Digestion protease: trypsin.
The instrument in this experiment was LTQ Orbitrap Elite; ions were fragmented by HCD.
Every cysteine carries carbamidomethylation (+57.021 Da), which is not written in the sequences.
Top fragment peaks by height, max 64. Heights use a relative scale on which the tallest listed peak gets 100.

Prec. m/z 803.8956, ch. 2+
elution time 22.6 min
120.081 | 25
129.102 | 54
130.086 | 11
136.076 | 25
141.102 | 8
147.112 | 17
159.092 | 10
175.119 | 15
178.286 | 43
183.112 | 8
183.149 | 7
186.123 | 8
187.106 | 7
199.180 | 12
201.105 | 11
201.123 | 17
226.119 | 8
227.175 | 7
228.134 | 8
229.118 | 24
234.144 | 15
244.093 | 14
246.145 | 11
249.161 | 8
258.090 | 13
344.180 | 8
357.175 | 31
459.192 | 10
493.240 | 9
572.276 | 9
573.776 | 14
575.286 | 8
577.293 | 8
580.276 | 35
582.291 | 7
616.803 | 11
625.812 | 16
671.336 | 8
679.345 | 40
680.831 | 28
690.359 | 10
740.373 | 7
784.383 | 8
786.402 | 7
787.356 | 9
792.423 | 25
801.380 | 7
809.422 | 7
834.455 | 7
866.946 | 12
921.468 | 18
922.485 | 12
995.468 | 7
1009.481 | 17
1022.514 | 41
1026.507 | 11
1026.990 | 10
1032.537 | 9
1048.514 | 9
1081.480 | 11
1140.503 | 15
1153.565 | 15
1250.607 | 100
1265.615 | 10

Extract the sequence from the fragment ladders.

Precursor at m/z 803.8956 and 2+, hence neutral mass 1605.777 Da.

Starting from water plus a proton (19.018), the y series reads from the C-terminus:
y1 147.112: +128.094 = K
y2 234.144: +87.032 = S
y4 493.240: +259.096 = perhaps C(+57.02) + V, or M + Q (order unknown)
y5 580.276: +87.036 = S
y6 679.345: +99.069 = V
y7 792.423: +113.078 = L/I
y8 921.468: +129.045 = E
y9 1022.514: +101.046 = T
y10 1153.565: +131.051 = M
y11 1250.607: +97.042 = P
From: last y ion; to: whole peptide (MH+); difference: 356.18 = a gap of unknown composition

b ions read from the N-terminal end; the starting point is a proton (1.007):
b2 229.118: +228.111 = perhaps D + L/I, or E + V, or M + P (order unknown)
b3 357.175: +128.057 = Q

Result: <gap 228.111>QPMTELVS<gap 259.096>SK, incomplete where a mass is shown. L stands for leucine or isoleucine, which have the same mass.

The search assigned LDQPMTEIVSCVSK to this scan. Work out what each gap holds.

- LD: calculated 228.111, observed 228.111
- C[+57.0215]V: calculated 259.099, observed 259.096
Its calculated mass is 1605.774 Da, and the precursor gives 1605.777.

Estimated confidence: confident
Labelled peaks: y11 at 1250.607; y1-18 at 129.102; y9 at 1022.514; y6 at 679.345; y5 at 580.276; b3 at 357.175; y12-18^2 at 680.831; y7 at 792.423; b2 at 229.118; y8 at 921.468; a2 at 201.123; y1 at 147.112; y11^2 at 625.812; y2 at 234.144; y10 at 1153.565; int(DQ) at 244.093; y1-17 at 130.086; y11-18^2 at 616.803; int(PMTE) at 459.192; y4 at 493.240; int(PMTEI) at 572.276; int(QP) at 226.119; int(TEI) at 344.180; int(VS) at 187.106